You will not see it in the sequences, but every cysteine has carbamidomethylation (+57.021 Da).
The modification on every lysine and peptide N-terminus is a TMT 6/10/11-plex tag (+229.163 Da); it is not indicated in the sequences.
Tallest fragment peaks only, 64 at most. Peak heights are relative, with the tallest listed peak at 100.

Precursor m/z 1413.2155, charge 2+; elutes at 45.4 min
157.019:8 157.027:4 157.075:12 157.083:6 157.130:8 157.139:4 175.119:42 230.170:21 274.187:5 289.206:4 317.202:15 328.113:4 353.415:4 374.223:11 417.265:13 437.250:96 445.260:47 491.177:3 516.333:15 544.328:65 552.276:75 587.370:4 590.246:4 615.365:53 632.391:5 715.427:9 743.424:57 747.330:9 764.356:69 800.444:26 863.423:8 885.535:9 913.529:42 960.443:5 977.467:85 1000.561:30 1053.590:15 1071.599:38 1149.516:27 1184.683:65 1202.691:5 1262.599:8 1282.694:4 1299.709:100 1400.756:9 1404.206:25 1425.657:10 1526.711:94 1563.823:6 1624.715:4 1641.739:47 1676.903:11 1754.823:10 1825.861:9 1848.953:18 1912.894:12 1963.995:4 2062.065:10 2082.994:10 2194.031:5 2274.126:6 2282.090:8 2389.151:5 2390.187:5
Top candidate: SGAVAQGLSAIN(deam)TYIGDNVPDDYVR, probability 0.99
PTMs: deamidation on N12 | Mass error: +2.9 ppm | Matched intensity: 96% | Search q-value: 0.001 | From protein: Adenylyl-sulfate reductase subunit alpha (DQK91_00230, A0A6P1ZPA3) | Taxon: Oceanidesulfovibrio marinus | Neutral mass: 2824.416 Da
Marked peaks: 175.119 [y1], 230.170 [cleaved tag], 274.187 [y2], 289.206 [a1], 317.202 [b1], 328.113 [internal PDD], 374.223 [b2], 417.265 [a3], 437.250 [y3], 445.260 [b3], 491.177 [internal PDDY], 516.333 [a4], 544.328 [b4], 552.276 [y4], 587.370 [a5], 590.246 [internal PDDYV], 615.365 [b5], 715.427 [a6], 743.424 [b6], 747.330 [y6-17], 764.356 [y6], 800.444 [b7], 863.423 [y7], 885.535 [a8], 913.529 [b8], 960.443 [y8-17], 977.467 [y8], 1000.561 [b9], 1053.590 [b10-18], 1071.599 [b10], 1149.516 [y10], 1184.683 [b11], 1262.599 [y11], 1282.694 [b12-17], 1299.709 [b12], 1400.756 [b13], 1404.206 [p-18(2+)], 1425.657 [y12], 1526.711 [y13], 1563.823 [b14], 1624.715 [y14-17], 1641.739 [y14], 1676.903 [b15], 1754.823 [y15], 1825.861 [y16], 1848.953 [b17], 1912.894 [y17], 2062.065 [b19], 2082.994 [y19], 2194.031 [y20-17], 2274.126 [b21], 2282.090 [y21], 2389.151 [b22]

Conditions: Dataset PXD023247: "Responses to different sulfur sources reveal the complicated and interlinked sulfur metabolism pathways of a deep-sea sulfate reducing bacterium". Organism of origin: Oceanidesulfovibrio marinus. Conditions of this sample: run type: fraction series; strain: CS1; material: cells. Digested with trypsin. Acquired on Q Exactive Plus with HCD.